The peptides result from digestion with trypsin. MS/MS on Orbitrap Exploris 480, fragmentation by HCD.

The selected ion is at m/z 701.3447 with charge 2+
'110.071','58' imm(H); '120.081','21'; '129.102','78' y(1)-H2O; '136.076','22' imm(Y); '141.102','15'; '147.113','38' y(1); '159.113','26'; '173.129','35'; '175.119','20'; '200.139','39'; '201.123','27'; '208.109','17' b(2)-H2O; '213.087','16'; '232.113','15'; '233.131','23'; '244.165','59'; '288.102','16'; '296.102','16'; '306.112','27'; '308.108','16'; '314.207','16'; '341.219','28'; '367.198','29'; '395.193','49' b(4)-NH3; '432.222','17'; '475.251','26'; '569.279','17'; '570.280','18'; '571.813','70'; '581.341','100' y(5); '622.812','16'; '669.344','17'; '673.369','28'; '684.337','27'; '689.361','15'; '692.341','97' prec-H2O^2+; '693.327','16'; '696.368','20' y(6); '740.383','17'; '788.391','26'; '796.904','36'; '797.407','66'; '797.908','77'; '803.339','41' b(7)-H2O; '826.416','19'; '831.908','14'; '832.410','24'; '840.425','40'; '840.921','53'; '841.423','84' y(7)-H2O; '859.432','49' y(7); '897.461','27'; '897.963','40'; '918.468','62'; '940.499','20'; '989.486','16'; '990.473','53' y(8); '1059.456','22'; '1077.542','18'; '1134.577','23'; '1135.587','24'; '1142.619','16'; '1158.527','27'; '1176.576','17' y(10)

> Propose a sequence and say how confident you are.
  QPSVMYDPSHLK: 0.99
Probable co-eluting peptide: SILVYHGAADTVR [z=2] - y(1) 175.119, b(2) 201.123, b(3) 314.207, y(7) 689.361, y(8) 826.416, y(9) 989.486